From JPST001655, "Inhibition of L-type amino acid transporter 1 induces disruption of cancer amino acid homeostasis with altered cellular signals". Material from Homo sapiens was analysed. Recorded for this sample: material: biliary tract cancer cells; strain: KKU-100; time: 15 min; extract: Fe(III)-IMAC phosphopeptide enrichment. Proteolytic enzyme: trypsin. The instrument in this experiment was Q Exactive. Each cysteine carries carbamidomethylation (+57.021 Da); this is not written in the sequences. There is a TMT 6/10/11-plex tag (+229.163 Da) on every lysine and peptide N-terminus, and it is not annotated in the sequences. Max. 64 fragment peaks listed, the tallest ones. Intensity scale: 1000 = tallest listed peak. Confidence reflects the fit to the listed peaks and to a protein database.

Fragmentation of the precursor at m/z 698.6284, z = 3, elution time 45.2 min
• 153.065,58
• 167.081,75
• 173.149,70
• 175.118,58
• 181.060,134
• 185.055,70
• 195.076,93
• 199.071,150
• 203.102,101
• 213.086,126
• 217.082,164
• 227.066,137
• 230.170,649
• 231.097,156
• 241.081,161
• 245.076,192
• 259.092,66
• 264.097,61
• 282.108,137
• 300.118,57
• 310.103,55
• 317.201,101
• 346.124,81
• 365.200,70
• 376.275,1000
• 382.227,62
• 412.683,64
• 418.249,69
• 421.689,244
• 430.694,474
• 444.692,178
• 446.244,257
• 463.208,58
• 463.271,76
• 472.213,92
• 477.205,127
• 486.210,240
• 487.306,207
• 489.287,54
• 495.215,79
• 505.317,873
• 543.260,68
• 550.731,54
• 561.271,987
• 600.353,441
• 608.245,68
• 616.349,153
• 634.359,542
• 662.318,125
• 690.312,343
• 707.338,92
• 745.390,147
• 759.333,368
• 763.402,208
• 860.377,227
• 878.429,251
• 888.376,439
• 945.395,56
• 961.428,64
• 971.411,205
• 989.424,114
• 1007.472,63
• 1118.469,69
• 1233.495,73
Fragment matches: 376.28 y1; 505.32 y2; 634.36 y3; 763.40 y4; 878.43 y5; 1007.47 y6; 317.20 b1; 446.24 b2; 561.27 b3; 690.31 b4; 487.31 y2-H2O; 616.35 y3-H2O; 745.39 y4-H2O; 543.26 b3-H2O; 759.33 b5-H3PO4; 888.38 b6-H3PO4; 989.42 b7-H3PO4; 1118.47 b8-H3PO4; 1233.50 b9-H3PO4; 418.25 a2; 662.32 a4; 203.10 internal ET-CO; 213.09 internal ET-H2O; 217.08 internal ED-CO; 227.07 internal ED-H2O; 231.10 internal ET; 241.08 internal EE-H2O; 245.08 internal ED; 259.09 internal EE; 346.12 internal TED; 230.17 tag ion
Candidates, best first: {"SEDES(ph)ETEDEEEK": "99%"}
Modifications: phosphorylation on S5 | Elemental formula: C75[13C]8H131N16[15N]2O42P | Theoretical neutral mass: 2092.8615 Da | Precursor error: +0.9 ppm | Bond coverage: 10 of 12 | Species: Homo sapiens | Observed mass: 2092.863 Da | Order not fixed by the main ion series: S5-T7